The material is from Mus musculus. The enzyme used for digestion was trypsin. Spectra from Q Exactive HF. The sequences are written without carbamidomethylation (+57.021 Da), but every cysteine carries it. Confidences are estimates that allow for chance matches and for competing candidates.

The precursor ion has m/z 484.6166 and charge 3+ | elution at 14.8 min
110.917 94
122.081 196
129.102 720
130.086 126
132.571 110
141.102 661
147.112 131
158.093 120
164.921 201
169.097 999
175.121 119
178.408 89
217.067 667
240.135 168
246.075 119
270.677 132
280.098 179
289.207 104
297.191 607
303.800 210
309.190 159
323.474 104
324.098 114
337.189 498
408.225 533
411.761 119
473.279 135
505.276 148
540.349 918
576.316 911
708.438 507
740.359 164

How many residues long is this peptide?
Its length is 16 residues.

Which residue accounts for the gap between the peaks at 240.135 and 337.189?
A difference of 97.054 is observed; it matches proline (P), residue mass 97.053.

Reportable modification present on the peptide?
Nope.

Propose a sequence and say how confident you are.
APAPAPAPAPAPAKPK (confidence 0.98)

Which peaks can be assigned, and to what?
| m/z | ion |
|---|---|
| 169.10 | b2 |
| 540.35 | y5 |
| 576.32 | b7 |
| 129.10 | y1-H2O |
| 141.10 | a2 |
| 297.19 | internal PAK |
| 408.23 | b5 |
| 708.44 | y7 |
| 337.19 | b4 |
| 240.14 | b3 |
| 309.19 | a4 |
| 505.28 | b6 |
| 270.68 | y5^2 |
| 147.11 | y1 |
| 130.09 | y1-NH3 |

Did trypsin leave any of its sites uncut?
None.

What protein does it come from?
Myosin light chain 1/3, skeletal muscle isoform (Myl1, P05977), residues 13 to 28.

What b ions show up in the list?
b2, b3, b4, b5, b6 and b7.